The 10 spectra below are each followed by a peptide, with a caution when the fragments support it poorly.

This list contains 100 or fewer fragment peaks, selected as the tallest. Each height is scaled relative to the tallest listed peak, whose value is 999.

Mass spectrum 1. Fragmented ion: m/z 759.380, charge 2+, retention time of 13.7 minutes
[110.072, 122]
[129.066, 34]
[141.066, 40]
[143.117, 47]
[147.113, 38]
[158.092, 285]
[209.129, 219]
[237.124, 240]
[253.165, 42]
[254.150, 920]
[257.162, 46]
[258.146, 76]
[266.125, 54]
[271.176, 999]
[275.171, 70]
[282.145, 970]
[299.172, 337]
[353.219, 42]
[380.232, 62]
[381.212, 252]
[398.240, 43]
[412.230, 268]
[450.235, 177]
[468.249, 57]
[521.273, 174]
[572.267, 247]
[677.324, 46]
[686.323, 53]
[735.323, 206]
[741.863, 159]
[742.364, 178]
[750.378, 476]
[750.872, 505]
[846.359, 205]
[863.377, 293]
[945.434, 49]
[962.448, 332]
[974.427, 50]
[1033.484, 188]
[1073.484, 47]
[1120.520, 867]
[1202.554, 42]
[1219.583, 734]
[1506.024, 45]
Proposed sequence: no reliable match
Precursor neutral mass: 1516.745 Da

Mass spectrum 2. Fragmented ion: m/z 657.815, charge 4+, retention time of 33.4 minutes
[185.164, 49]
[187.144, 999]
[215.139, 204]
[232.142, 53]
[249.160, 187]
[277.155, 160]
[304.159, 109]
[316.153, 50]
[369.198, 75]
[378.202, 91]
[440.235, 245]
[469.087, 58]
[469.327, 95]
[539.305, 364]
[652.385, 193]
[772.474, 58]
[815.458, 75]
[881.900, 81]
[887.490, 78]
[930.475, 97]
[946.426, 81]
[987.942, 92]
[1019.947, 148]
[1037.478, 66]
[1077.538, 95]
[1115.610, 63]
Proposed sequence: TLYLVM[Oxidation]EYASGGEVFDYLVAHGR with a sodium ion in place of a proton (+21.982 Da); the site is not settled
Est. probability: 90%
Next best: n/a
Precursor neutral mass: 2627.231 Da
Annotation: 187.14: a2, 215.14: b2, 232.14: y2, 249.16: internal-LY-CO, 277.16: internal-LY, 369.20: y3, 378.20: b3, 440.24: y4, 539.31: y5, 652.39: y6, 815.46: y7, 881.90: y16++, 930.48: y8, 946.43: y17++, 987.94: y18-CH4SO++, 1019.95: y18++, 1077.54: y9

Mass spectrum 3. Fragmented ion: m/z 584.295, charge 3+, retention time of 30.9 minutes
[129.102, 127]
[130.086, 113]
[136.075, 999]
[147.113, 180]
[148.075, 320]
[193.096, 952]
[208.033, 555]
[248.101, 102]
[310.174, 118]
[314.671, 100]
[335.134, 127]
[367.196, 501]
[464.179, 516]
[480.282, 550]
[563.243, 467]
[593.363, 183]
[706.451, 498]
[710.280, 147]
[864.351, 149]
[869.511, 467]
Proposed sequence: [Carbamidomethyl]-YNEVM[Oxidation]ATYLLLGYK
Est. probability: 75%
Next best: something unlisted (25%)
Precursor neutral mass: 1749.863 Da
Annotation: 129.10: y1-H2O, 130.09: y1-NH3, 136.08: Y immonium, 147.11: y1, 193.10: a1, 310.17: y2, 335.13: b2, 367.20: y3, 464.18: b3, 480.28: y4, 563.24: b4, 593.36: y5, 706.45: y6, 710.28: b5, 864.35: b7-H2O, 869.51: y7

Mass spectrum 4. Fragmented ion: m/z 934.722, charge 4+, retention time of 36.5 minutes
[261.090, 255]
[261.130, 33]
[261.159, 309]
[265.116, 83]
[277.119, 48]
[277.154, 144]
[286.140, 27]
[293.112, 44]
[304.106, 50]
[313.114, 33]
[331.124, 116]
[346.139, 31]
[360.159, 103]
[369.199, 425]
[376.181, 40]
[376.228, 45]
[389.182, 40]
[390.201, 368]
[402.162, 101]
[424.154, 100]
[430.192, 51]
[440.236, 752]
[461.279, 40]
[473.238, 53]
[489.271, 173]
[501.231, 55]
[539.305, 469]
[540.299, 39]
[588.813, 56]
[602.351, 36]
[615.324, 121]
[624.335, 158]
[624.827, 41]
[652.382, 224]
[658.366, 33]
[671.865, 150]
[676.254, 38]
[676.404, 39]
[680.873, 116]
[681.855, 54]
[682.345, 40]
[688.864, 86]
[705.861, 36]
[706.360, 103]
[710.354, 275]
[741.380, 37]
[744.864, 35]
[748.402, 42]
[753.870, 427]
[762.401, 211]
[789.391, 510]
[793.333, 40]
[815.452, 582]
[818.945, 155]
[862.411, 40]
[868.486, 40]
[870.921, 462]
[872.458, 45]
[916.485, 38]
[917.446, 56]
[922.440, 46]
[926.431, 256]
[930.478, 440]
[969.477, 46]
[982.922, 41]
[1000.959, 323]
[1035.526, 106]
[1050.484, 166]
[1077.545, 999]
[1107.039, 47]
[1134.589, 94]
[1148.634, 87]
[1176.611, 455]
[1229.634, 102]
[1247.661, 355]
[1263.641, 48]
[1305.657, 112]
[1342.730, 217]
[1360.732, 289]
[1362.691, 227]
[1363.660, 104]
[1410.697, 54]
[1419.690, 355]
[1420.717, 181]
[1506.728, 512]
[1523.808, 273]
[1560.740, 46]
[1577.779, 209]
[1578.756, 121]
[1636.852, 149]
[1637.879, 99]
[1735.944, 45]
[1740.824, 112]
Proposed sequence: LFEVIETEK[Carbamidomethyl]TLYLVMEYASGGEVFDYLVAHGR
Est. probability: 30%
Next best: LFEVIE[Carbamidomethyl]TEKTLYLVMEYASGGEVFDYLVAHGR (20%); LFEVIETE[Carbamidomethyl]KTLYLVMEYASGGEVFDYLVAHGR (20%); something unlisted (30%)
The site of the modification is ambiguous.
Precursor neutral mass: 3734.859 Da
Annotation, taking the likeliest candidate: 261.09: internal-ME, 261.16: b2, 265.12: internal-EY-CO, 277.12: internal-FE, 277.15: internal-LY, 286.14: internal-GEV, 293.11: internal-EY, 331.12: internal-SGGE, 360.16: internal-VME, 369.20: y3, 390.20: b3, 424.15: internal-MEY, 440.24: y4, 461.28: a4, 489.27: b4, 539.31: y5, 588.81: y10++, 602.35: b5, 615.32: b10-H2O++, 624.34: b10++, 652.38: y6, 671.87: b11-H2O++, 680.87: b11++, 681.86: y12++, 710.35: y13++, 744.86: y14-H2O++, 753.87: y14++, 762.40: b12++, 789.39: y15++, 815.45: y7, 818.95: b13++, 862.41: y16-NH3++, 868.49: b14++, 870.92: y16++, 926.43: y17-H2O++, 930.48: y8, 1000.96: y18++, 1050.48: y19++, 1077.55: y9, 1107.04: y20++, 1176.61: y10, 1229.63: b10-H2O, 1247.66: b10, 1305.66: y11, 1342.73: b11-H2O, 1360.73: b11, 1362.69: y12, 1419.69: y13, 1506.73: y14, 1523.81: b12, 1560.74: y15-NH3, 1577.78: y15, 1735.94: b14, 1740.82: y16

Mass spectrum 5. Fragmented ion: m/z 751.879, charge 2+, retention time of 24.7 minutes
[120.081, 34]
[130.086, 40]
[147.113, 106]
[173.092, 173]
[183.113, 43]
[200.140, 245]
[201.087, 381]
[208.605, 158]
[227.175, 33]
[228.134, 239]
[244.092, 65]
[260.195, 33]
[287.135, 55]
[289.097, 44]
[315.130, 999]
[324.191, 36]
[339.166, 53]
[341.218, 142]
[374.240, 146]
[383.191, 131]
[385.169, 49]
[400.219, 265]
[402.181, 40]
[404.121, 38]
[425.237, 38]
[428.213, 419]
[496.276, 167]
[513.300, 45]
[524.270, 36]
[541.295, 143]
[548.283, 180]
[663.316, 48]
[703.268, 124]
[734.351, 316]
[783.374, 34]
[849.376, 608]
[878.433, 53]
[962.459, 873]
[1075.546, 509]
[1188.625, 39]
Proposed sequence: AENLLLDGD[Carbamidomethyl]MNIK
Est. probability: 70%
Next best: something unlisted (30%)
Precursor neutral mass: 1501.743 Da
Annotation: 130.09: y1-NH3, 147.11: y1, 173.09: a2, 200.14: internal-NL-CO, 201.09: b2, 227.18: internal-LL, 228.13: internal-NL, 244.09: internal-EN, 260.20: y2, 287.14: a3, 315.13: b3, 341.22: internal-NLL, 374.24: y3, 400.22: a4, 428.21: b4, 513.30: a5, 524.27: b5-NH3, 541.30: b5, 734.35: y6, 849.38: y7, 962.46: y8, 1075.55: y9, 1188.63: y10

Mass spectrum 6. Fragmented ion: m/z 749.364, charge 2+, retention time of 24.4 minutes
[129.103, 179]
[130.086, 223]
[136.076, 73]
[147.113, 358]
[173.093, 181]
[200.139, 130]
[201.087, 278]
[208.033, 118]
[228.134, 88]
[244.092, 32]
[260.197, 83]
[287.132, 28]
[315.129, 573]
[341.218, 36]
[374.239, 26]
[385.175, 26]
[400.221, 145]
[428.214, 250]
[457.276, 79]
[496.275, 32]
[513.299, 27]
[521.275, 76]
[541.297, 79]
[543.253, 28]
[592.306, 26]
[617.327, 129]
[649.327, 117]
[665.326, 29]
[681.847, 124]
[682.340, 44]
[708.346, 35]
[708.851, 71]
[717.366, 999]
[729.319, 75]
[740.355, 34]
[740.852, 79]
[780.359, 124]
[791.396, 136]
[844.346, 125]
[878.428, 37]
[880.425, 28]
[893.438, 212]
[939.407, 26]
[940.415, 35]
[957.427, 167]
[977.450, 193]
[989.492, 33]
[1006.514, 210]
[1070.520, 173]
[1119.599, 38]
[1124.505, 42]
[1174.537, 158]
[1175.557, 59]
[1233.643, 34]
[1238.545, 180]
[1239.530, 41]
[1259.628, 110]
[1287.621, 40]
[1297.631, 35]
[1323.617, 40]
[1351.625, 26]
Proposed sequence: AENLLLDADM[Oxidation]NIK, carrying a sodium ion in place of a proton (+21.982 Da) at an undetermined site
Est. probability: 90%
Next best: n/a
Precursor neutral mass: 1496.713 Da
Annotation: 129.10: y1-H2O, 130.09: y1-NH3, 147.11: y1, 173.09: a2, 200.14: internal-NL-CO, 201.09: b2, 228.13: internal-NL, 244.09: internal-EN, 260.20: y2, 287.13: a3, 315.13: b3, 341.22: internal-NLL, 374.24: y3, 400.22: a4, 428.21: b4, 457.28: y4-CH4SO, 513.30: a5, 521.28: y4, 541.30: b5, 592.31: y10++, 617.33: y11-CH4SO++, 649.33: y11++, 717.37: p-CH4SO++, 740.36: p-H2O++, 740.85: p-NH3++, 791.40: b7, 844.35: y7, 893.44: y8-CH4SO, 939.41: y8-H2O, 940.42: y8-NH3, 957.43: y8, 977.45: b9, 1006.51: y9-CH4SO, 1070.52: y9, 1119.60: y10-CH4SO, 1124.51: b10, 1174.54: b11-CH4SO, 1233.64: y11-CH4SO, 1238.55: b11, 1287.62: b12-CH4SO, 1297.63: y11, 1323.62: a12, 1351.63: b12

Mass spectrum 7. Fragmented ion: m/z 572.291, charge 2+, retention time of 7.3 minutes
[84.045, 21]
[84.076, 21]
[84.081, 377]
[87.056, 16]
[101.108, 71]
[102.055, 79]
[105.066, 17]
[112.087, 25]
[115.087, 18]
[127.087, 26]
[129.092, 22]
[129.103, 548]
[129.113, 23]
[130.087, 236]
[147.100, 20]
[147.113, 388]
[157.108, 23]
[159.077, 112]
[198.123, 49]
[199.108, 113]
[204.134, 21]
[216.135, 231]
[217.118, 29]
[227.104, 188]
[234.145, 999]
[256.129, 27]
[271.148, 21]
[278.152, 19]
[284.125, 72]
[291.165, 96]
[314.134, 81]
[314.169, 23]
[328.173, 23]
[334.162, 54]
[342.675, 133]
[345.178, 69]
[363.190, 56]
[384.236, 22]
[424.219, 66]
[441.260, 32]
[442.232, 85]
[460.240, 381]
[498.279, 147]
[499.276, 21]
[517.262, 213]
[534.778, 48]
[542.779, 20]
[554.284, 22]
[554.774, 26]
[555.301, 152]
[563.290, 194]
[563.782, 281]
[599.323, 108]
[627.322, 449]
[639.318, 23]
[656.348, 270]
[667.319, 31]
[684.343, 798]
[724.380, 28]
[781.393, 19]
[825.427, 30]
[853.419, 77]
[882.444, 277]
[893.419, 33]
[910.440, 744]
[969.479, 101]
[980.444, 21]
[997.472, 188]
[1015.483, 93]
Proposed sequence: RNLNE[Carbamidomethyl]PESK
Est. probability: 45%
Next best: [Carbamidomethyl]-RNLNEPESK (20%); something unlisted (35%)
The site of the modification is ambiguous.
Precursor neutral mass: 1142.567 Da
Annotation, taking the likeliest candidate: 84.05: E-H2O immonium, 84.08: K-NH3 immonium, 87.06: N immonium, 101.11: K immonium, 102.06: E immonium, 112.09: R-NH3 immonium, 129.10: y1-H2O, 129.11: a1, 130.09: y1-NH3, 147.11: y1, 199.11: internal-PE-CO, 216.14: y2-H2O, 217.12: y2-NH3, 227.10: internal-PE, 234.15: y2, 256.13: internal-E[Carbamidomethyl]P-CO, 271.15: b2, 284.13: internal-E[Carbamidomethyl]P, 314.13: internal-PES, 334.16: b5-NH3++, 342.68: b5++, 345.18: y3-H2O, 363.19: y3, 384.24: b3, 442.23: y4-H2O, 460.24: y4, 498.28: b4, 563.29: p-H2O++, 563.78: p-NH3++, 656.35: a5, 667.32: b5-NH3, 684.34: b5, 781.39: b6, 882.44: a7, 893.42: b7-NH3, 910.44: b7, 969.48: a8, 980.44: b8-NH3, 997.47: b8

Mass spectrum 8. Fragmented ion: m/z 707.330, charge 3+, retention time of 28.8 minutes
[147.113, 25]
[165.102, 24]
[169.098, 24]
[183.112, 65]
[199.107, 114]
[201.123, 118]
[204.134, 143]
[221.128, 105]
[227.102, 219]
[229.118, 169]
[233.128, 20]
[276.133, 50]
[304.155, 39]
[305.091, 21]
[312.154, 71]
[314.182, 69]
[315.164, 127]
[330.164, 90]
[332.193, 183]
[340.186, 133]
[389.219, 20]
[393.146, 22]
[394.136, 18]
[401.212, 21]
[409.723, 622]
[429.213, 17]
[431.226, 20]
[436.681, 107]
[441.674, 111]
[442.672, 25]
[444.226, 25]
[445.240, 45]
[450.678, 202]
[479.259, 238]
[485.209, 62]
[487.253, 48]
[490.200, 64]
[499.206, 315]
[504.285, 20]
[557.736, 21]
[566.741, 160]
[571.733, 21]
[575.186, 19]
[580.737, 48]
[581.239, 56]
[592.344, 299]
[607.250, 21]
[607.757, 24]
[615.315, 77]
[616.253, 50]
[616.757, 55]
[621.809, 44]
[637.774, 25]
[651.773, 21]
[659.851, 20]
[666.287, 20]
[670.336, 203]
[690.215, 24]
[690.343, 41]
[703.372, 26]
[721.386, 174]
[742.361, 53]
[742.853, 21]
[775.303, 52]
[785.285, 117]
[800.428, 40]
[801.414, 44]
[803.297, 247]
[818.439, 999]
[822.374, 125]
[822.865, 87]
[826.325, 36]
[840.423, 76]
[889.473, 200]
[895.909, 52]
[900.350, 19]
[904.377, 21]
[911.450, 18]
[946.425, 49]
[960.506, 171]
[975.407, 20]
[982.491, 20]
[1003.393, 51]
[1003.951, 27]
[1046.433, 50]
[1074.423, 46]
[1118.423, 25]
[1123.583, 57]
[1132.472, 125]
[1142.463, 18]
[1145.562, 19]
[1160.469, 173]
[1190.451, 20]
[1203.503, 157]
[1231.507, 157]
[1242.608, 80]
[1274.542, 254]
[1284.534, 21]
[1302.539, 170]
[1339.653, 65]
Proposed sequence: no reliable match
Precursor neutral mass: 2118.968 Da

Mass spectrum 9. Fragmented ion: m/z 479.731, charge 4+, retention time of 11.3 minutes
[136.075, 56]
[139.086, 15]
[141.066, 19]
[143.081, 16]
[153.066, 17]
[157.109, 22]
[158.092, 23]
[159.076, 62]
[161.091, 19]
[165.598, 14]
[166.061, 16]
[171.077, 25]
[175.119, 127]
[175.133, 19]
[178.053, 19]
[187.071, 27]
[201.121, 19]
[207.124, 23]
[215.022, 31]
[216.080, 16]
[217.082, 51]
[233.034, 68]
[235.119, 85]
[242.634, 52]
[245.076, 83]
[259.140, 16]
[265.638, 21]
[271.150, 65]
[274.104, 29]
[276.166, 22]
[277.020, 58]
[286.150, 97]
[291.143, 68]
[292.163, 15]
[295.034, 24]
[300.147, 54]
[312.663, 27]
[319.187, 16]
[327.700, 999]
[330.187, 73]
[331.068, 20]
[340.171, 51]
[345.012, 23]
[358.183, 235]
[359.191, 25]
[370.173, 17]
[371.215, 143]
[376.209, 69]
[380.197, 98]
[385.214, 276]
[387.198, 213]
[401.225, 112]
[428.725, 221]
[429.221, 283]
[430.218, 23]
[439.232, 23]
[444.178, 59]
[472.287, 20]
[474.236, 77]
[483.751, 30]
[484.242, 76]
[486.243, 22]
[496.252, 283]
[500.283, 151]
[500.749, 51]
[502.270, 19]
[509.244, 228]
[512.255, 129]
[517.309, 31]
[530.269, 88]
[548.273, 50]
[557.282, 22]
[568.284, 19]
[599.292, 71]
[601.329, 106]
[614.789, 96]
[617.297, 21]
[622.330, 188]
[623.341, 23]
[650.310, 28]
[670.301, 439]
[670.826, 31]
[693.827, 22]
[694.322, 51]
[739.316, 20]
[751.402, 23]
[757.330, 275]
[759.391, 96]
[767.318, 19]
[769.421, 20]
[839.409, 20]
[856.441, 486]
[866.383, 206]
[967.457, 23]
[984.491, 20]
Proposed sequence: RNSATSADEQPHIGNYR
Est. probability: 99%
Next best: n/a
Elemental formula: C78H122N28O29
Matched intensity: 41%
Protein's organism: Homo sapiens
Precursor neutral mass: 1914.895 Da
Peptide ends: one end was not made by the enzyme
Annotation: 136.08: Y immonium, 157.11: y1-H2O, 158.09: y1-NH3, 175.12: y1, 265.64: b5++, 271.15: b2, 274.10: internal-SAD, 286.15: y7+++, 300.15: b6-H2O++, 330.19: a3, 340.17: b3-H2O, 358.18: b3, 380.20: y6++, 401.23: a4, 428.73: y7++, 429.22: b4, 484.24: y8-NH3++, 502.27: a5, 509.24: y4, 512.26: b5-H2O, 530.27: b5, 548.27: y9-H2O++, 557.28: y9++, 599.29: b6-H2O, 614.79: y10++, 617.30: b6, 622.33: y5, 650.31: y11++, 693.83: y12++, 759.39: y6, 839.41: y7-NH3, 856.44: y7, 967.46: y8-NH3, 984.49: y8

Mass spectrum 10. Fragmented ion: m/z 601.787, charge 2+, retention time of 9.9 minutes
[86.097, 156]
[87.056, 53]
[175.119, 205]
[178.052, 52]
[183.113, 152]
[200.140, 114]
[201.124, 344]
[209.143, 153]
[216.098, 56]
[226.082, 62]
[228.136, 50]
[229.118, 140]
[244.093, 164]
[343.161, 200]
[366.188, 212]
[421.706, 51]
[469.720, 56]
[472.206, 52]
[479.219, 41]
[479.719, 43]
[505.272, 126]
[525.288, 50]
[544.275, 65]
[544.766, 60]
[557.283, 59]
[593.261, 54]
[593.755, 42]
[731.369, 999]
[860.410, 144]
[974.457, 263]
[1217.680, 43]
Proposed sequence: N[Deamidated]LNEPESKDR
Est. probability: 95%
Next best: n/a
Elemental formula: C48H79N15O21
Matched intensity: 83%
Protein's organism: Homo sapiens
Precursor neutral mass: 1201.559 Da
Annotation: 86.10: L/I immonium, 87.06: N immonium, 175.12: y1, 200.14: internal-LN-CO, 201.12: a2, 216.10: internal-NE-CO, 226.08: internal-NE-H2O, 228.14: internal-LN, 229.12: b2, 244.09: internal-NE, 343.16: b3, 366.19: y6++, 421.71: y7-H2O++, 472.21: b4, 479.22: y8-NH3++, 479.72: y8-NH3++ M+1, 505.27: y4, 544.28: y9++, 731.37: y6, 860.41: y7, 974.46: y8

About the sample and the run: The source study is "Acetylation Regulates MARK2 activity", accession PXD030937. Derived from Homo sapiens. The study tests whether the acetyltransferase CBP acetylates the tau kinase MARK2 and how this changes MARK2 phosphorylation. Catalytically inactive MARK2 (K82R) was expressed in 293A cells alone or together with wild-type CBP, immunopurified, gel-excised and mapped for acetylation and phosphorylation sites by LC-MS/MS. Sample details: strain: 293A; material: immunopurified MARK2 gel band from transfected cells; genotype: MARK2-K82R (kinase inactive) overexpression. The enzyme used for digestion was trypsin. Mass spectrometer Q Exactive HF, fragmentation HCD.